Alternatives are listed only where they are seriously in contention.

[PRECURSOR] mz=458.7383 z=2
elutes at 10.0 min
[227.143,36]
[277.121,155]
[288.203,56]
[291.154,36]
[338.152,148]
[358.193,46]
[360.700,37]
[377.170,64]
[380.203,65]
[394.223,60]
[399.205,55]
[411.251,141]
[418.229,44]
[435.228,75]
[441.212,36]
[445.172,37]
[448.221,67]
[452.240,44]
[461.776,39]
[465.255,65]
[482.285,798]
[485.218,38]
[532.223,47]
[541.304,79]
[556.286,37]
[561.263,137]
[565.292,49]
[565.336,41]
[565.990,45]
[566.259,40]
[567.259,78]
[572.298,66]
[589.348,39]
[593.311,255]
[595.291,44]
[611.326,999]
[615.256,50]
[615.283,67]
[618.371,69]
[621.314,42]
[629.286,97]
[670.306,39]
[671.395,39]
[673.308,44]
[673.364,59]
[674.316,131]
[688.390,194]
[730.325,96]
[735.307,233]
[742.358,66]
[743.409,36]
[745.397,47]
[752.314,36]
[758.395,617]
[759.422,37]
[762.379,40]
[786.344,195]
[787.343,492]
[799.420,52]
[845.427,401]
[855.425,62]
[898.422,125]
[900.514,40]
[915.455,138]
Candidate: ASFEAHVR - confident, 99%
PTMs: none
Molecular formula: C40H61N13O12
Mass error: +6.3 ppm
Matched intensity: 47%
Backbone bonds with an ion: 6 of 7
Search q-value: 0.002
Source protein: Protein ZNF365 (ZNF365, Q70YC5)
Residues: 155-162
Observed mass: 915.462 Da
Residues the ladder does not order: H6-V7
Matched peaks:
* 277.121 = int FE
* 394.223 = y3-NH3
* 411.251 = y3
* 465.255 = y4-NH3
* 482.285 = y4
* 485.218 = int FEAH
* 593.311 = y5-H2O
* 611.326 = y5
* 742.358 = b7
* 758.395 = y6
* 845.427 = y7

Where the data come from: The sample originates from Homo sapiens. Peptides were produced with trypsin as the protease. Data were collected on timsTOF Pro.